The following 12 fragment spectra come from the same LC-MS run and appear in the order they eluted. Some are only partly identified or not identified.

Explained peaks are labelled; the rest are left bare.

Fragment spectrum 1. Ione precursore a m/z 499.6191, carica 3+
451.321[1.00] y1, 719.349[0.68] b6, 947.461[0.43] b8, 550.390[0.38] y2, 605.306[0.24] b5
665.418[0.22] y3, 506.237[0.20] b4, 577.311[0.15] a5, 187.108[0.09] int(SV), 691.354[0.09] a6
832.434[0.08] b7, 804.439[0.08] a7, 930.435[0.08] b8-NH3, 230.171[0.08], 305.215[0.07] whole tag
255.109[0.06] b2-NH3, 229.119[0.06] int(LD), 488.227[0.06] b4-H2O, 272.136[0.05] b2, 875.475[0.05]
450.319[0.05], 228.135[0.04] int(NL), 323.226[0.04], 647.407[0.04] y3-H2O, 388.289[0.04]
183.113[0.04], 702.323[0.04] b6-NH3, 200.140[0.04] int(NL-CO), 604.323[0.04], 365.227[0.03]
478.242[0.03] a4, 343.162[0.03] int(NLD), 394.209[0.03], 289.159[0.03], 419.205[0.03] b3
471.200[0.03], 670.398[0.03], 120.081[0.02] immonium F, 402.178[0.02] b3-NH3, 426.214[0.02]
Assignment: DRFSVNLDVK(+304.21)
P(correct): 99%
Calculated monoisotopic mass: 1495.8319 Da
Precursor mass error: +2.4 ppm
Matched intensity: 90%
Cleavages seen: 8 of 9

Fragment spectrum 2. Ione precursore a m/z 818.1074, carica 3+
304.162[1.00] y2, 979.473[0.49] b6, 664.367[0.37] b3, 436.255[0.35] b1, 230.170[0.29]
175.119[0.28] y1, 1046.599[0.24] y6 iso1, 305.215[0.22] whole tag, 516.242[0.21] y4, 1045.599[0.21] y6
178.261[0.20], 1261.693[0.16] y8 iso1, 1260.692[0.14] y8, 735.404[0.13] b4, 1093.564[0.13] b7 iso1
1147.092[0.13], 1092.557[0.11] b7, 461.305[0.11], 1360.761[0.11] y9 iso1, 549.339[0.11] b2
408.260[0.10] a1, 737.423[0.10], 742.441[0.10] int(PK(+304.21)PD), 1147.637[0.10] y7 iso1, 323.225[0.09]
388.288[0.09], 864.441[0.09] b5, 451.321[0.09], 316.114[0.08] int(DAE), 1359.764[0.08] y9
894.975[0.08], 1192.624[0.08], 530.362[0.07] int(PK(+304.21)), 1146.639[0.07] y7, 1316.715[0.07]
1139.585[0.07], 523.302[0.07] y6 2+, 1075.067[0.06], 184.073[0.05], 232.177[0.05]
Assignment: (+304.21)-MLDAEDIVNTPK(+304.21)PDER isolated at M+1
P(correct): 55%
Could also be: (+304.21)-MLDAEDIVN(+0.98)TPK(+304.21)PDER (25%); none of these (20%)
The 1 Da shift has two readings: isotope or deamidation.

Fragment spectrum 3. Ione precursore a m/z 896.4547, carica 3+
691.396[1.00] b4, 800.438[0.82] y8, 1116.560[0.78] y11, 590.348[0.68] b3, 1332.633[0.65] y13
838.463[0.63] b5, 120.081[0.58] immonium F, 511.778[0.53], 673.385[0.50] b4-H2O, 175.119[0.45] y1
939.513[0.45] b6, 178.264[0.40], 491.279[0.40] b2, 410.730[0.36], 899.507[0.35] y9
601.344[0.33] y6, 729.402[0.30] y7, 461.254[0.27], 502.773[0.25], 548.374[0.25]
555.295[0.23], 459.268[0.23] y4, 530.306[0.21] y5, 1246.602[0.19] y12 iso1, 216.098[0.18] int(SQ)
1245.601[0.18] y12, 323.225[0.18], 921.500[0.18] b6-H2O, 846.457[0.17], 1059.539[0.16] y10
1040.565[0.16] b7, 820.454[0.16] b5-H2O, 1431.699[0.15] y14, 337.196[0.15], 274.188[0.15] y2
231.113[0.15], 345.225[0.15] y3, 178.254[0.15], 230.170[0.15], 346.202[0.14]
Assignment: (+304.21)-GEVTFTTSQVSEGC(+57.02)VAQAANAVR isolated at M+1
P(correct): 99%
Calculated monoisotopic mass: 2685.3353 Da
Matched intensity: 75%
Cleavages seen: 20 of 22

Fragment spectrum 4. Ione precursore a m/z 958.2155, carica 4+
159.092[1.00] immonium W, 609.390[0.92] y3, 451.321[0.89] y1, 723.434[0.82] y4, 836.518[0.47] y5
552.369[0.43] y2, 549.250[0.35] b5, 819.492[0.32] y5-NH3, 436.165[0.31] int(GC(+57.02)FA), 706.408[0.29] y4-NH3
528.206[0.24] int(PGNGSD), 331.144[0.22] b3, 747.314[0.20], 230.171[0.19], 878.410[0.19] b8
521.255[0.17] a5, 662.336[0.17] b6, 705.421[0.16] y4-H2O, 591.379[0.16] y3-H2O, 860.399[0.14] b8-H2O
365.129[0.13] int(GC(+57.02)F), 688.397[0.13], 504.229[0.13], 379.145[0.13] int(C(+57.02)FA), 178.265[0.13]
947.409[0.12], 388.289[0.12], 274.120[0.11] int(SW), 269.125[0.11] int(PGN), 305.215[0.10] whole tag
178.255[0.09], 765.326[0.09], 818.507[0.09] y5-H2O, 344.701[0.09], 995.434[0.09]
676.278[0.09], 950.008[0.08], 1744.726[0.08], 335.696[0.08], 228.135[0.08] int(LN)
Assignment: IGC(+57.02)FALSEPGNGSDAGAASTTAREEGDSWVLNGTK(+304.21)
P(correct): 90%
Calculated monoisotopic mass: 3828.8186 Da
Precursor mass error: +3.7 ppm
Matched intensity: 82%
Cleavages seen: 9 of 34

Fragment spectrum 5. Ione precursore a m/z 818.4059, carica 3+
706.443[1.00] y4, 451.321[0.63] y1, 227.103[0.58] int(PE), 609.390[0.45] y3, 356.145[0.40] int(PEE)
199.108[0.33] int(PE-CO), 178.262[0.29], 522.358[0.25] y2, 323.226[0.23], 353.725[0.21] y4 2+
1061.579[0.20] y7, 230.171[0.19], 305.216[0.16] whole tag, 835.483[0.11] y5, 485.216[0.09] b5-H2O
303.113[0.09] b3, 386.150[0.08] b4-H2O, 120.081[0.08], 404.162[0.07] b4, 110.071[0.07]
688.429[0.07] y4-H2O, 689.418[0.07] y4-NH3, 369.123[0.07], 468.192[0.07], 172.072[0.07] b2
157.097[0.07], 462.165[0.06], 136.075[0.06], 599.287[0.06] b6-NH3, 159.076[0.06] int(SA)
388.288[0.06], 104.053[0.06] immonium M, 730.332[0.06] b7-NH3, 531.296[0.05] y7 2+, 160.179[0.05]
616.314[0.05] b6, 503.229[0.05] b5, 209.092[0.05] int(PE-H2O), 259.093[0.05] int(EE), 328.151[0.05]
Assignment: NGMTVLMMGSADALPEEPSAK(+304.21)
P(correct): 99%
Calculated monoisotopic mass: 2452.1973 Da
Precursor mass error: -0.6 ppm
Matched intensity: 80%
Cleavages seen: 11 of 20

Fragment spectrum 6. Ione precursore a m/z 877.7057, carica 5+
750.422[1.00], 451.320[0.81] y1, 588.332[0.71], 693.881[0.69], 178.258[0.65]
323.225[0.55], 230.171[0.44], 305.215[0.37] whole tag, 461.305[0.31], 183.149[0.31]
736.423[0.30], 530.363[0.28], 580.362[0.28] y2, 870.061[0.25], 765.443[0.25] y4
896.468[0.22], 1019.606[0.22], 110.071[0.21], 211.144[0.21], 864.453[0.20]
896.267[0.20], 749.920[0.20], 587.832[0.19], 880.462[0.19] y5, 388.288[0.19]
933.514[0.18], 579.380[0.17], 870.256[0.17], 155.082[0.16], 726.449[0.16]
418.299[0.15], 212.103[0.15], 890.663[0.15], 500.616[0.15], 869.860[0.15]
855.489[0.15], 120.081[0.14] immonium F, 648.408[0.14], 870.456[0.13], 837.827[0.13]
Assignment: (+304.21)-RFSSGATYPNIPLSSPLPGVPK(+304.21)PIFATVDGQEK(+304.21) isolated at M+1
P(correct): 55%
Could also be: none of these (45%)

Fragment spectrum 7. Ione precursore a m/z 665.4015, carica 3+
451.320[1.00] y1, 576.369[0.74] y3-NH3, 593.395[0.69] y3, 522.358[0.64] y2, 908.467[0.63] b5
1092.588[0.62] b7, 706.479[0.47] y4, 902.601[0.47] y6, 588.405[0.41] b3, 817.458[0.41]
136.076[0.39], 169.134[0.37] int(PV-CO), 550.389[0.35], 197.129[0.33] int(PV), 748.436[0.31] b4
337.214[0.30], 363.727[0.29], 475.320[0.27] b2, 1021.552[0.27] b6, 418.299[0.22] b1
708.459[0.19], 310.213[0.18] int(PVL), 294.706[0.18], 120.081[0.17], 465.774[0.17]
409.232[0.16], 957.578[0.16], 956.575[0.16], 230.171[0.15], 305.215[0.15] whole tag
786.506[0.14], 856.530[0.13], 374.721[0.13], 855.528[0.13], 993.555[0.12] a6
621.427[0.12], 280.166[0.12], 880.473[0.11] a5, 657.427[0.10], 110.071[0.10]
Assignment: (+304.21)-IGLC(+57.02)C(+57.02)IAPVLAAK(+304.21)
P(correct): 99%
Calculated monoisotopic mass: 1993.1714 Da
Precursor mass error: +5.7 ppm
Matched intensity: 66%
Cleavages seen: 11 of 12

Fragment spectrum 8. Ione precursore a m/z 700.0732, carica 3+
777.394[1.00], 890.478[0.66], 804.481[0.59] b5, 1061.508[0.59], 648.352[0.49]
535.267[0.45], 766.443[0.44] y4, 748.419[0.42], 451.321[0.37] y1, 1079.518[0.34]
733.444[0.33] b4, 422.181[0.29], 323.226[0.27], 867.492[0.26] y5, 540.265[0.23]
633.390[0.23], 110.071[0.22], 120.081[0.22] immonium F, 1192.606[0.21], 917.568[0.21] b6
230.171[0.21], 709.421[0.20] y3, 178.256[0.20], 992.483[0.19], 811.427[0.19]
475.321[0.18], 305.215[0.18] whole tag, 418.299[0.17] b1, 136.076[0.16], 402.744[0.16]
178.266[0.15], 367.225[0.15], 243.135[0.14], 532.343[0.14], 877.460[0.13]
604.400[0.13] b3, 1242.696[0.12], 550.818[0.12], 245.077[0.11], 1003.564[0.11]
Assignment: (+304.21)-LSVEALNSLTGE(-18.01)FK(+304.21)
P(correct): 85%
Could also be: none of these (15%)
Calculated monoisotopic mass: 2097.1967 Da
Precursor mass error: +0.5 ppm
Matched intensity: 28%
Cleavages seen: 9 of 13

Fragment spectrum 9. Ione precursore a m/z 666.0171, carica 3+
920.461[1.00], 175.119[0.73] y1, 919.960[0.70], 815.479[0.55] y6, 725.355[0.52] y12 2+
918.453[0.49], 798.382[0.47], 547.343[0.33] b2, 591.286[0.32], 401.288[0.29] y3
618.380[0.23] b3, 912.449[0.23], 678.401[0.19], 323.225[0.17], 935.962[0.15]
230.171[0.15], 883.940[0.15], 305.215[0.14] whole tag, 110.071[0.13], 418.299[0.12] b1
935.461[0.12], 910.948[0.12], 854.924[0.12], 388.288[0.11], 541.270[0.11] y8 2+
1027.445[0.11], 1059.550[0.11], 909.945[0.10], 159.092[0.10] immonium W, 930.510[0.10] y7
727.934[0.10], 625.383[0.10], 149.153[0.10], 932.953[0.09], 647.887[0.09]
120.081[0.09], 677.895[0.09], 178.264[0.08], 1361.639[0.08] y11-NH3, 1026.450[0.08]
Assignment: (+304.21)-LEAPAEEDVWEILR and a sodium ion in place of a proton (+21.982 Da), position not fixed by the fragments
P(correct): 90%

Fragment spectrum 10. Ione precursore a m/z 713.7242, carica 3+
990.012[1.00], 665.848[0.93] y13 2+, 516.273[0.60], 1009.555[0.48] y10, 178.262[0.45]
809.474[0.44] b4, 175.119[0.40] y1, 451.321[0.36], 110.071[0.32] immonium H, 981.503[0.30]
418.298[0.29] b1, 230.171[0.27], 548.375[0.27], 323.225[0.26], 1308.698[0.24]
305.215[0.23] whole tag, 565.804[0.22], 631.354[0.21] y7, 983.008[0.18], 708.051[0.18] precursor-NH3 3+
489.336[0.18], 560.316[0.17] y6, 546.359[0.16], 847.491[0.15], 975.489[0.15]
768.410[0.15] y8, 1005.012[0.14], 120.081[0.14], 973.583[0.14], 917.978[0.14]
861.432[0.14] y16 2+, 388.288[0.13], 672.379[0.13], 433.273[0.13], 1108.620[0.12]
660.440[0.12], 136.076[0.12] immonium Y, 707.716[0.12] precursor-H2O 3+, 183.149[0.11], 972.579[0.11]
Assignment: (+304.21)-LLYDLADQLHAAVGASR plus a sodium ion in place of a proton (+21.982 Da), site not determined
P(correct): 40%
Could also be: none of these (60%)

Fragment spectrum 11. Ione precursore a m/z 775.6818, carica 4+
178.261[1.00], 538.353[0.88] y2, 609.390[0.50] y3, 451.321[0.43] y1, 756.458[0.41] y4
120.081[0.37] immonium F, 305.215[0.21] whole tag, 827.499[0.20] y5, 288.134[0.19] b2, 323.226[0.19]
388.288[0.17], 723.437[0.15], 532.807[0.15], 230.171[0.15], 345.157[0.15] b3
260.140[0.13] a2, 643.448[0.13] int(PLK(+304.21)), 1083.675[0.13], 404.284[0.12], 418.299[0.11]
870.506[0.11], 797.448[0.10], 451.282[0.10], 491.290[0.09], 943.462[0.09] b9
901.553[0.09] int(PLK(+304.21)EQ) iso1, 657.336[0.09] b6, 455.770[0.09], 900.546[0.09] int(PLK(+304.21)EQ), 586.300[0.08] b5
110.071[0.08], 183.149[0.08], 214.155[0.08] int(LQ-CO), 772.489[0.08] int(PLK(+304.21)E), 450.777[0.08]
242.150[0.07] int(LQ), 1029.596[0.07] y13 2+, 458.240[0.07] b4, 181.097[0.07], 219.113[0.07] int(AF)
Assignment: TWGLQATNAVSPLK(+304.21)EQIMAFASK(+304.21)
P(correct): 99%
Calculated monoisotopic mass: 3098.7084 Da
Precursor mass error: -3.3 ppm
Matched intensity: 60%
Cleavages seen: 12 of 22

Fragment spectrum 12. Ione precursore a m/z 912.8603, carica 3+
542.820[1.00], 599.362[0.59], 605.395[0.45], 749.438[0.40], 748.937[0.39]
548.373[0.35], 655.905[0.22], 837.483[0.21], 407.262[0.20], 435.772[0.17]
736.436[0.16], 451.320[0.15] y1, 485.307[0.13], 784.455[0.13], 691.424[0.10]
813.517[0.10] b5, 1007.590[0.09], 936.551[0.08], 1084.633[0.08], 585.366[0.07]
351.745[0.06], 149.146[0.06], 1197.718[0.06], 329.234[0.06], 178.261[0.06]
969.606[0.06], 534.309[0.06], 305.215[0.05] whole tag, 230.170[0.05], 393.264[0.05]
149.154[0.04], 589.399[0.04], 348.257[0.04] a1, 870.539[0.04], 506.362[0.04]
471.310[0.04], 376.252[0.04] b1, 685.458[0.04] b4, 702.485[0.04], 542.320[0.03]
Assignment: (+304.21)-AVLPQESEGSGTEPLITGTLK(+304.21) isolated at M+1
P(correct): 40%
Could also be: none of these (60%)

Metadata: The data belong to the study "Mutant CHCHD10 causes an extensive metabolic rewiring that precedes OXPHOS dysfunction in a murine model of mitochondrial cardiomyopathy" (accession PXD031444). Organism: Mus musculus. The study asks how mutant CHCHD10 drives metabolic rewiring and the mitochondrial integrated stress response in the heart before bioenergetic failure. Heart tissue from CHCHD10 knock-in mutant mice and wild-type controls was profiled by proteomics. For digestion, trypsin was used. Instrument and fragmentation method: Orbitrap Fusion Lumos, HCD.